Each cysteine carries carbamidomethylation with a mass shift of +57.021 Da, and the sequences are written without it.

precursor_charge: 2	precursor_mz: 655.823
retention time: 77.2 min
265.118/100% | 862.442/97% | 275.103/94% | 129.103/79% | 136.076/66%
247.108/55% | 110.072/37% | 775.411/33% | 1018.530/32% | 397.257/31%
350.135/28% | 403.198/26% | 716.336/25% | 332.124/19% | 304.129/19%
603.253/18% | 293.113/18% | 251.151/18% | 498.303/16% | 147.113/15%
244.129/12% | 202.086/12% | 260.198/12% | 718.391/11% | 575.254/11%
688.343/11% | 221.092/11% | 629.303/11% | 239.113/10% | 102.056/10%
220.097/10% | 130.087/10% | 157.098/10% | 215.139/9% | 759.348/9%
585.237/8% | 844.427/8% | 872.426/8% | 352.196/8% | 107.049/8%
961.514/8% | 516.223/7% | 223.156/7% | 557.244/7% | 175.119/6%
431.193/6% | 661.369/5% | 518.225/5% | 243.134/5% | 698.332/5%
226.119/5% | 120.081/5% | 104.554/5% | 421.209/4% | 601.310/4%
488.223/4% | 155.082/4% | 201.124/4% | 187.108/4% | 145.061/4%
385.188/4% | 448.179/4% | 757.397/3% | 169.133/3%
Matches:
* EYGVSGGYTHLK (0.99)
PTMs: none; Chemical formula: C59H87N15O19; Calculated monoisotopic mass: 1309.6303 Da; Bond coverage: 10 of 11; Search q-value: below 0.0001; From protein: NAD(P)H-binding protein, PF13460 family (L490_4995, A0ABR4RFM6); Protein's organism: Bordetella bronchiseptica; Residues the ladder does not order: E1-Y2
Peaks accounted for:
147.113: y1
260.198: y2
397.257: y3
498.303: y4
661.369: y5
718.391: y6
775.411: y7
862.442: y8
961.514: y9
1018.530: y10
293.113: b2
350.135: b3
129.103: y1-H2O
130.087: y1-NH3
757.397: y7-H2O
844.427: y8-H2O
275.103: b2-H2O
332.124: b3-H2O
431.193: b4-H2O
518.225: b5-H2O
102.056: a1
265.118: a2
145.061: int. SG
157.098: int. GV
187.108: int. VS
221.092: int. YG
223.156: int. HL-CO
226.119: int. GVS-H2O
239.113: int. TH
244.129: int. GVS
251.151: int. HL
352.196: int. THL
110.072: imm H
136.076: imm Y

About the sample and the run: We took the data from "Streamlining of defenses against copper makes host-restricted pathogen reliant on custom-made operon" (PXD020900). The origin of the sample is Bordetella bronchiseptica. Recorded for this sample: material: cells; medium: Stainer-Scholte medium. Digestion of the proteins employed trypsin. Data were collected on Q Exactive.